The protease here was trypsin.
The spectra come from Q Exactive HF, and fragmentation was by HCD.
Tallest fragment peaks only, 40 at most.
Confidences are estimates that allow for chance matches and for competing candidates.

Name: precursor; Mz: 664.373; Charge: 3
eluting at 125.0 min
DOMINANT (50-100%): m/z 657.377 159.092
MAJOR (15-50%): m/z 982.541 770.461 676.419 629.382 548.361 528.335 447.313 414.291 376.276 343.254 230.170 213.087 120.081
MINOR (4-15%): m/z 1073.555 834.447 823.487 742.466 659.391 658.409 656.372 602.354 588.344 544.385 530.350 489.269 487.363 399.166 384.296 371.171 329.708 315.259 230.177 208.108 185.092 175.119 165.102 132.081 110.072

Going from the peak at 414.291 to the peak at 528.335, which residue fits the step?
Gap: 114.044 | Match: asparagine (N) | Residue mass: 114.043

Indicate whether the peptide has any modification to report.
Yes, it is modified: a TMT 6/10/11-plex tag on the N-terminus and a TMT 6/10/11-plex tag on K13.

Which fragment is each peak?
376.276 -> y(1), 447.313 -> y(2), 548.361 -> y(3), 676.419 -> y(4), 823.487 -> y(5), 343.254 -> b(1), 414.291 -> b(2), 528.335 -> b(3), 657.377 -> b(4), 770.461 -> b(5), 982.541 -> b(7), 530.350 -> y(3)-H2O, 658.409 -> y(4)-H2O, 659.391 -> y(4)-NH3, 329.708 -> y(4)-H2O++, 315.259 -> a(1), 629.382 -> a(4), 742.466 -> a(5), 185.092 -> PD-CO internal, 213.087 -> PD internal, 399.166 -> PDW internal, 120.081 -> F immonium, 159.092 -> W immonium, 230.170 -> tag ion

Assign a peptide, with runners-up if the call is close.
[+229.1629]-LANELPDWFQTAK[+229.1629] (confidence 99%)

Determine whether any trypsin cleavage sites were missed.
It has none.